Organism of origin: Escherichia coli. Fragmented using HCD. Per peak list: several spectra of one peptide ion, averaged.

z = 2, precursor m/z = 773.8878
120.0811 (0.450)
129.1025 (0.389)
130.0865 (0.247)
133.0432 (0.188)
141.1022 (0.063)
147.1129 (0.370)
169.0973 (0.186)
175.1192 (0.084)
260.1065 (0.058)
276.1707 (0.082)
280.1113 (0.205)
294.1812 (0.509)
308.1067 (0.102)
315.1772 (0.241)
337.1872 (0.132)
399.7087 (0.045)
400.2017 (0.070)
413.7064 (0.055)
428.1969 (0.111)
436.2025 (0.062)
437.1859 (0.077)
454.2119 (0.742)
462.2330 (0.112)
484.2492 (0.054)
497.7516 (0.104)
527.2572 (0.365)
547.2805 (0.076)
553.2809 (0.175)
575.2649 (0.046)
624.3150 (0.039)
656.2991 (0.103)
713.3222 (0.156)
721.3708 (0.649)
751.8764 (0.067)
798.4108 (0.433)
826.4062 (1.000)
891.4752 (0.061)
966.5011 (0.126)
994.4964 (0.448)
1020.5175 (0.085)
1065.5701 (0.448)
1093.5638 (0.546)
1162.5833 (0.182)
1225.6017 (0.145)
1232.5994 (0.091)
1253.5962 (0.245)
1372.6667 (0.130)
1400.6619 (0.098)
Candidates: {"TGRPDEGIPAVC[Carbamidomethyl]FK": "secure"}
Modifications: carbamidomethylation on C12
Molecular formula: C67H107N19O21S
Monoisotopic mass: 1545.7610 Da
Bonds covered: 10 of 13
Order taken from the database: T1-R3, P4-D5
Fragment assignments: 826.41: b8+, 454.21: y3+, 721.37: y6+, 1093.56: b11+, 294.18: y2+, 120.08: Imm-F, 994.50: b10+, 1065.57: a11+, 798.41: a8+, 129.10: y1-H2O+, 147.11: y1+, 527.26: b5+, 130.09: y1-NH3+, 1253.60: b12+, 315.18: b3+, 280.11: internal-C[Carbamidomethyl]F-CO, 133.04: Imm-C(cam), 169.10: internal-PA, 553.28: y4+, 713.32: b7+, 1225.60: a12+, 1372.67: a13+, 966.50: a10+, 462.23: b9++, 428.20: internal-PAVC[Carbamidomethyl], 497.75: b10++, 656.30: b6+, 308.11: internal-C[Carbamidomethyl]F, 1400.66: b13+, 1232.60: y11+, 1020.52: y9+, 276.17: y2-H2O+, 437.19: y3-NH3+, 547.28: b11++, 141.10: internal-PA-CO, 436.20: y3-H2O+, 891.48: y8+, 260.11: internal-VC[Carbamidomethyl], 413.71: b8++, 575.26: internal-PAVC[Carbamidomethyl]F, 624.32: y5+